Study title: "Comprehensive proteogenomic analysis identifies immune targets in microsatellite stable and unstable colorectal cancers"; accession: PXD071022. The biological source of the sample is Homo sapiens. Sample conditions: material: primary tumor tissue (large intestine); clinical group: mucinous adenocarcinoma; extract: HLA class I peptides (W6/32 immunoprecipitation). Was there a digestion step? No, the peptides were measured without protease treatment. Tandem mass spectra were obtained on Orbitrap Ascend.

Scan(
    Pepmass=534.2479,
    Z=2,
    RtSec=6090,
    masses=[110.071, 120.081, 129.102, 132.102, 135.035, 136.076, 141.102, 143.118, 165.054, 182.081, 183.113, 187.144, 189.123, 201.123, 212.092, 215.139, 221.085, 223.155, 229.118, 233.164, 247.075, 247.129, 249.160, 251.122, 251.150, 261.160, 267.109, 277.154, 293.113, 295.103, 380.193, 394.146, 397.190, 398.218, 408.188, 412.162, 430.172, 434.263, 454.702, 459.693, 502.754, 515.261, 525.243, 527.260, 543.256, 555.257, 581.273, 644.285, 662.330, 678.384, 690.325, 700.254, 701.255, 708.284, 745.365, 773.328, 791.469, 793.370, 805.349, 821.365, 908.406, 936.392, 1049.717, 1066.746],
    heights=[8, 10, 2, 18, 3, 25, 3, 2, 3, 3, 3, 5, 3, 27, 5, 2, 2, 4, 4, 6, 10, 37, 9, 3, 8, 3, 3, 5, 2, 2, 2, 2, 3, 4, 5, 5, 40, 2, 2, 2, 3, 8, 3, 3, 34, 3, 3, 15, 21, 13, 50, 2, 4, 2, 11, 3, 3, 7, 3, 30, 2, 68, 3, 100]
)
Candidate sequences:
* YEHLFMDI [0.99]
Molecular formula: C50H70N10O14S
Monoisotopic mass: 1066.4794 Da
Precursor mass error: +1.8 ppm
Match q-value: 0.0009
Source protein: E3 ubiquitin-protein ligase RNF213 (RNF213, Q63HN8)
Protein positions: 4987-4994
Observed mass: 1066.481 Da
Interpreted peaks:
110.071: imm. H
120.081: imm. F
132.102: y1
136.076: imm. Y
223.155: internal-HL-CO
229.118: y2-H2O
233.164: internal-LF-CO
247.075: internal-MD
247.129: y2
251.150: internal-HL
261.160: internal-LF
267.109: internal-EH
293.113: b2
380.193: internal-EHL
394.146: internal-FMD
398.218: internal-HLF
412.162: b3-H2O
430.172: b3
459.693: b7-H2O 2+
515.261: a4
525.243: y4
527.260: internal-EHLF
543.256: b4
662.330: a5
690.325: b5
793.370: a6
821.365: b6
936.392: b7